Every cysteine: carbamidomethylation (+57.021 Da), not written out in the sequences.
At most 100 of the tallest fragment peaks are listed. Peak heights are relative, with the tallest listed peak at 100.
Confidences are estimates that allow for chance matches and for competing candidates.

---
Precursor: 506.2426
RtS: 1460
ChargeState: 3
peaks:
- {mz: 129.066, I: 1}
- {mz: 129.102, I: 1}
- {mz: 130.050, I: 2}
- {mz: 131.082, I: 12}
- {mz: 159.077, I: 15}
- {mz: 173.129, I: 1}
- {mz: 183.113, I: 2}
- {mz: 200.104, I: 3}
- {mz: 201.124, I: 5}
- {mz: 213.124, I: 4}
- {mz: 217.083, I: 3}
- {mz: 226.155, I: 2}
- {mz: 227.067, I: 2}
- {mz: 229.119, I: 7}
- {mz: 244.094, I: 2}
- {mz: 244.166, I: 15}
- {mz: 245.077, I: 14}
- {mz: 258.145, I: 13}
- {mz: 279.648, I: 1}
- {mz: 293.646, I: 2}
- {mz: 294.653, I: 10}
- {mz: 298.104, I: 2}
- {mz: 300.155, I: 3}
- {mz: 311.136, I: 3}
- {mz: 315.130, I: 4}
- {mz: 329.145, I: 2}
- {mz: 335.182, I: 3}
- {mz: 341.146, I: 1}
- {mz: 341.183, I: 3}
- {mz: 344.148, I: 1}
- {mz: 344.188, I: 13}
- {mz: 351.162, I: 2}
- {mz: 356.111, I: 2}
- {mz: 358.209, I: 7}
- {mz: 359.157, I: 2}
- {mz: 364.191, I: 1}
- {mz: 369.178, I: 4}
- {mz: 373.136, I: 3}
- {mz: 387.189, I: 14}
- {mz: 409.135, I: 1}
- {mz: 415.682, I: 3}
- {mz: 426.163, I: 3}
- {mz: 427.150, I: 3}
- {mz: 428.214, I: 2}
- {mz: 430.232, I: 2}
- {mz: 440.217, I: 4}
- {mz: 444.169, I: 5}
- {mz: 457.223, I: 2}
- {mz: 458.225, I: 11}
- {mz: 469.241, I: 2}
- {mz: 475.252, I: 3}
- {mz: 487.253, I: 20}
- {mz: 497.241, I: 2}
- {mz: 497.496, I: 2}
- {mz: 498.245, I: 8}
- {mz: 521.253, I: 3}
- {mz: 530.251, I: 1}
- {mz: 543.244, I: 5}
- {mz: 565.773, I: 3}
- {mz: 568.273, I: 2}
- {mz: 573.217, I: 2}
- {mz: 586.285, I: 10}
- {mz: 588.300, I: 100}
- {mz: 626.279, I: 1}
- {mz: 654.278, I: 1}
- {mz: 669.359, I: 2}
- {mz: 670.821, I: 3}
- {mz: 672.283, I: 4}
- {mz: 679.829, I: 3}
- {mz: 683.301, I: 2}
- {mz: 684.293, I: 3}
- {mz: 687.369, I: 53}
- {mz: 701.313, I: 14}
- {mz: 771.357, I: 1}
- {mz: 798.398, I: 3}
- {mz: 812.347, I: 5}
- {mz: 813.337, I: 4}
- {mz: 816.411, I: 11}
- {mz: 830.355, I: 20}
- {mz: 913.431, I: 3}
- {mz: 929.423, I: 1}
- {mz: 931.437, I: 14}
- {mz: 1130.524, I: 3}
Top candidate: SAVEAQN(+0.98)EVTENPK (prob. 99%)
Molecular formula: C62H101N17O27
Source protein: Leucine-rich repeat flightless-interacting protein 1 (LRRFIP1, Q32MZ4)
Position in protein: 618-631
Neutral mass: 1515.706 Da
Order taken from the database: S1-A2, P13-K14
Fragment annotation: [(129.102, "y1-18"), (131.082, "a2"), (159.077, "b2"), (173.129, "int VT-28"), (183.113, "int VT-18"), (200.104, "int AQ"), (201.124, "int VT"), (217.083, "int N(+0.98)E-28"), (226.155, "y2-18"), (227.067, "int N(+0.98)E-18"), (229.119, "int VE"), (244.094, "int QN(+0.98)"), (244.166, "y2"), (245.077, "int N(+0.98)E"), (258.145, "b3"), (294.653, "y5^2"), (300.155, "int AVE"), (311.136, "int EAQ-18"), (315.130, "int AQN(+0.98)"), (329.145, "int EAQ"), (335.182, "y6-18^2"), (341.146, "int ENP"), (341.183, "y3-17"), (344.148, "int N(+0.98)EV"), (344.188, "y6^2"), (358.209, "y3"), (369.178, "b4-18"), (373.136, "int QN(+0.98)E"), (387.189, "b4"), (428.214, "int VEAQ"), (430.232, "a5"), (440.217, "b5-18"), (457.223, "y8-18^2"), (458.225, "b5"), (469.241, "y4-18"), (487.253, "y4"), (530.251, "y9^2"), (565.773, "y10^2"), (568.273, "b6-18"), (586.285, "b6"), (588.300, "y5"), (669.359, "y6-18"), (670.821, "y12-18^2"), (679.829, "y12^2"), (683.301, "b7-18"), (687.369, "y6"), (701.313, "b7"), (798.398, "y7-18"), (812.347, "b8-18"), (816.411, "y7"), (830.355, "b8"), (913.431, "y8-18"), (929.423, "b9"), (931.437, "y8")]

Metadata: Biological source: Homo sapiens. Protein cleavage by trypsin. Fragmentation type: HCD.